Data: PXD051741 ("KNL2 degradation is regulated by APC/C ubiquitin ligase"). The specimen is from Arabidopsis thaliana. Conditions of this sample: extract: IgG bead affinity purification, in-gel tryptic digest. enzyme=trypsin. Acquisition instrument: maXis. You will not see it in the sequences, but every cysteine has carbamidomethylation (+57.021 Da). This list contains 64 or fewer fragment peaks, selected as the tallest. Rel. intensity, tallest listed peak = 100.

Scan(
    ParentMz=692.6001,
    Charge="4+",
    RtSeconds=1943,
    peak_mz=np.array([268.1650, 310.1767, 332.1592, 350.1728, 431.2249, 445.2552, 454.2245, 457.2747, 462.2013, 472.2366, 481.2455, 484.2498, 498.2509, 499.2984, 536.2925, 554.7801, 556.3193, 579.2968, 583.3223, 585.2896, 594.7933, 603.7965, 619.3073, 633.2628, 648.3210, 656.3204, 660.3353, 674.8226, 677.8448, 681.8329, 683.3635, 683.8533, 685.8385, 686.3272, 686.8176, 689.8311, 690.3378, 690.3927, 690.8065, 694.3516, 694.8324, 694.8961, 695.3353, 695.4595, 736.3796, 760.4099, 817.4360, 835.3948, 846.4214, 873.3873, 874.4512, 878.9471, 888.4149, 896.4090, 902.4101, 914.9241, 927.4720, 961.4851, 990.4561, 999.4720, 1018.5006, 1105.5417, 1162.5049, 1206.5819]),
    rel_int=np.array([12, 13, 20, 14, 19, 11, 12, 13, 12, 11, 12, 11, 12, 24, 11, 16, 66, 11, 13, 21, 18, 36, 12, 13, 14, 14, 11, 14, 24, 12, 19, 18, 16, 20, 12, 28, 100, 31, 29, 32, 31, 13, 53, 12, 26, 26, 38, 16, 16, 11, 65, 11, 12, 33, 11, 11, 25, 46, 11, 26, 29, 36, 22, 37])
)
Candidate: LSDEVQNKPPEQVTMPKPGTDVETK - probable
Modifications: none; Formula: C118H195N31O43S; Monoisotopic mass: 2766.3746 Da; Mass error: -1.2 ppm; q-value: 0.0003; Residues whose order the peaks leave open: L1-K8, Q12-M15, P16-K17, P18-K25
Fragment matches:
mz,ion
846.4214,y8
536.2925,y10++
878.9471,y16++
927.4720,y17++
554.7801,b10++
619.3073,b11++
961.4851,b17++
674.8226,b12-NH3++